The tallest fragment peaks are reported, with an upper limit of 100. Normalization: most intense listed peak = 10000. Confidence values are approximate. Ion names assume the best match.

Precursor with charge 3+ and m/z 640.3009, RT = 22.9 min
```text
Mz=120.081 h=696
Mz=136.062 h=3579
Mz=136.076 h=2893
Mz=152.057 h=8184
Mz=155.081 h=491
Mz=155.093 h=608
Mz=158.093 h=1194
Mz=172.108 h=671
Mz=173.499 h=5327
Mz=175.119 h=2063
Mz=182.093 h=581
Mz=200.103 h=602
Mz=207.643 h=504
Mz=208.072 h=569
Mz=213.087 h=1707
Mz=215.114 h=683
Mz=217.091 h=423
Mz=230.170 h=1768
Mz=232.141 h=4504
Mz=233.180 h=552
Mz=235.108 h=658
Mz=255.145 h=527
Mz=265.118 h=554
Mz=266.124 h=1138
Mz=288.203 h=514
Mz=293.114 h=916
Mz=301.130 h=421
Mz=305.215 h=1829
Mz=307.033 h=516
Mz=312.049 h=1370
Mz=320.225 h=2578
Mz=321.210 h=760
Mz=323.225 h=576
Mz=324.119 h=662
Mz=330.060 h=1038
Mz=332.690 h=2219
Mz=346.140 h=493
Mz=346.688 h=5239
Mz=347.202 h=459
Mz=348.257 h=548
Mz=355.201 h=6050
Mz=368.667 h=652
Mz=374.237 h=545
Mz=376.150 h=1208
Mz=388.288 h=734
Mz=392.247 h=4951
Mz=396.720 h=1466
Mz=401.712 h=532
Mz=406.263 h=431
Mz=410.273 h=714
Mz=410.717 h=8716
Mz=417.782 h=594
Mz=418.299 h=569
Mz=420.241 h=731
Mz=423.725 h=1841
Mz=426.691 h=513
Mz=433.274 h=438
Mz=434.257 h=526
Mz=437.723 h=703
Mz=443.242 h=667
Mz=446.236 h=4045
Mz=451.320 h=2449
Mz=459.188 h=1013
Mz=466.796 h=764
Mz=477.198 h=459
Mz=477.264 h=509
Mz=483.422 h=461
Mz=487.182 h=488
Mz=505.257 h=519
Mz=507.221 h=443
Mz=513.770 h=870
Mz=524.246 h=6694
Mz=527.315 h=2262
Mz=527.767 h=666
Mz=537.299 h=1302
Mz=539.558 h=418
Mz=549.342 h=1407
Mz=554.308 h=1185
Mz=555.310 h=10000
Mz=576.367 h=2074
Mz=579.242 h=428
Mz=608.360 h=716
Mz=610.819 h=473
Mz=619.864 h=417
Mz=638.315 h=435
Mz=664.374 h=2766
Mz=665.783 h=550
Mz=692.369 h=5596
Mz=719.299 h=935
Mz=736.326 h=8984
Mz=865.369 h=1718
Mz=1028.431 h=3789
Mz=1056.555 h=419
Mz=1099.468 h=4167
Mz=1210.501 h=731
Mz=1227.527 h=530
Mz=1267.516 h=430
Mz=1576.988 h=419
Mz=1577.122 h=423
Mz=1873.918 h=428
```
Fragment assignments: 136.076: Imm-Y, 158.093: y1-NH3, 172.108: internal QA-CO, 175.119: y1, 200.103: internal QA, 213.087: internal PD, 215.114: y2-NH3, 232.141: y2, 235.108: internal AY, 265.118: internal YE-CO, 266.124: internal HQ, 293.114: internal YE, 301.130: internal YH, 305.215: intact tag, 346.688: b3++, 368.667: y6++, 376.150: internal PDY, 392.247: b1, 401.712: b4-H2O++, 410.717: b4++, 437.723: b5-NH3++, 446.236: b5++, 507.221: y4-NH3, 524.246: y4, 527.315: a2, 527.767: b6++, 537.299: b2-H2O, 555.310: b2, 664.374: a3, 692.369: b3, 719.299: y6-NH3, 736.326: y6, 865.369: y7, 1028.431: y8, 1099.468: y9, 1210.501: y10-NH3, 1227.527: y10
Proposed peptide: [TMTpro]-SYHQAYEPDYEGR
P(correct): 99%
Modified residues: a TMTpro tag on the N-terminus
Theoretical neutral mass: 1917.8818 Da
Mass error: -0.5 ppm
Intensity explained: 58%
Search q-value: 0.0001
Observed mass: 1917.881 Da
Order taken from the database: P8-D9, Y10-E11

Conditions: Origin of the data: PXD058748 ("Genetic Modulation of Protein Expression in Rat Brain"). The sample analysed here came from Rattus norvegicus. Experimental condition: material: whole brain. The enzyme used for digestion was trypsin. The mass spectrometer used was Orbitrap Fusion, with HCD as the fragmentation method.